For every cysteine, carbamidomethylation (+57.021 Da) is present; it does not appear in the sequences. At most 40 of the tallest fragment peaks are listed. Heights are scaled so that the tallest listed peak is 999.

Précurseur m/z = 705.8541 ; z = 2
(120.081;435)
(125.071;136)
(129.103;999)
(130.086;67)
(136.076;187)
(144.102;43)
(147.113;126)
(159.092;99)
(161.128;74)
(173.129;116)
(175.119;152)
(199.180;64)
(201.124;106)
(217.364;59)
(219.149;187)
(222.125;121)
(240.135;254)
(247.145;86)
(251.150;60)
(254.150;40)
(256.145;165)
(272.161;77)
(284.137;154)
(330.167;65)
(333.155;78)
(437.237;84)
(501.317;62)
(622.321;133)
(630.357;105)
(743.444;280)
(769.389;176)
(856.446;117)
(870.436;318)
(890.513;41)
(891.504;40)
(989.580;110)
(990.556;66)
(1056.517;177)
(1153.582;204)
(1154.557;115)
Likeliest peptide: EKPWTFGQFE(me)K - 0.90
Modified residues: methylation on E10 | Calculated monoisotopic mass: 1409.6980 Da | Mass error: -3.0 ppm | Intensity explained: 51% | Bonds covered: 6 of 10 | Source protein: Protein-glutamine gamma-glutamyltransferase 4 (Tgm4, Q8BZH1) | Location: 166-176 | Organism: Mus musculus | Neutral mass: 1409.694 Da | Order not fixed by the main ion series: E1-P3, G7-Q8, F9-E10
Peak labels: 129.103 is y(1)-H2O+, 120.081 is imm F, 870.436 is y(7)+, 240.135 is b(2)-H2O+, 1056.517 is y(8)+, 769.389 is y(6)+, 622.321 is y(5)+, 147.113 is y(1)+, 159.092 is imm W, 437.237 is y(3)+, 333.155 is int(FGQ), 272.161 is y(2)-H2O+, 130.086 is y(1)-NH3+

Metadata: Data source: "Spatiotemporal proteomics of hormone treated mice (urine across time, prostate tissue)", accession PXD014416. The sample derives from Mus musculus. Experimental condition: material: prostate; treatment: untreated; time: 8 weeks. Digestion of the proteins employed trypsin. The spectra come from Q Exactive, and fragmentation was by HCD.